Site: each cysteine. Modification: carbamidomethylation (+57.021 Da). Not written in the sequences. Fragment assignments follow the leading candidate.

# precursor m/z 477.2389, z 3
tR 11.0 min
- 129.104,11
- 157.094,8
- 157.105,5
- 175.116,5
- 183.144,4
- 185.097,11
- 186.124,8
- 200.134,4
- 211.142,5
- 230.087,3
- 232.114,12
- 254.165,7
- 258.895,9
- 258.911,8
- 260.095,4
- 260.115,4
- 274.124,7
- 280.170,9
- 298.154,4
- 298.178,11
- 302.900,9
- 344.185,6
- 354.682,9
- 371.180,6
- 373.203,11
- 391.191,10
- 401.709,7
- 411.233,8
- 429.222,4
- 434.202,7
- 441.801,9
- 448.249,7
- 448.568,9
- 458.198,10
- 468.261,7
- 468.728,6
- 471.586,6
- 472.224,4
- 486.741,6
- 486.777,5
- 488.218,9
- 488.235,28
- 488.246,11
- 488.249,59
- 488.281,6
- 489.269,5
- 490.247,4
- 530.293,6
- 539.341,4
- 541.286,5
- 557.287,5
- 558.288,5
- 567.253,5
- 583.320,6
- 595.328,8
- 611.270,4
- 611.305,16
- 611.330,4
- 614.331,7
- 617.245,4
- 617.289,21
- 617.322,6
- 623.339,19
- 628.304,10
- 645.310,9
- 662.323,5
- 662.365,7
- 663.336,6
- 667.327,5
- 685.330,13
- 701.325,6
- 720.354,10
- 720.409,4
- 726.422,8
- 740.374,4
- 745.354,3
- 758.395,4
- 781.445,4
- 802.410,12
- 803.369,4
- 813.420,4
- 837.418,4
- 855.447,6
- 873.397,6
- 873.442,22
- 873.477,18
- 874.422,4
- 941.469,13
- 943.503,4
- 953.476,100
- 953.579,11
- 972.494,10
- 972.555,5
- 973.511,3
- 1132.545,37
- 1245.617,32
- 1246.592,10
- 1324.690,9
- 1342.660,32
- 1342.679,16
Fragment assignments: 157.094 a(2) | 175.116 y(1) | 280.170 b(3)-H2O | 298.178 b(3) | 391.191 y(3) | 401.709 y(7)^2+ | 458.198 b(4) | 488.246 y(4) | 617.289 y(5) | 628.304 b(6) | 663.336 y(12)-NH3^2+ | 667.327 b(7)-H2O | 685.330 b(7) | 802.410 y(7) | 813.420 b(8) | 855.447 y(8)-H2O | 873.442 y(8) | 972.494 y(9) | 1132.545 y(10) | 1245.617 y(11) | 1324.690 y(12)-H2O | 1342.679 y(12)
Top hit: SPLCVAGKEPSER [99%]
Mods: only the fixed ones; Formula: C59H100N18O21S; Calculated monoisotopic mass: 1428.7031 Da; Explained intensity: 28%; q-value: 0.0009; Neutral mass: 1428.695 Da; Stretches of unproven order: S11-E12

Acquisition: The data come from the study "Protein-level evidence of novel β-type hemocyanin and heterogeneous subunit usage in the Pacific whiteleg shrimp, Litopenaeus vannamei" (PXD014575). The biological source of the sample is Penaeus vannamei. The enzyme used for digestion was trypsin. Source instrument: TripleTOF 5600.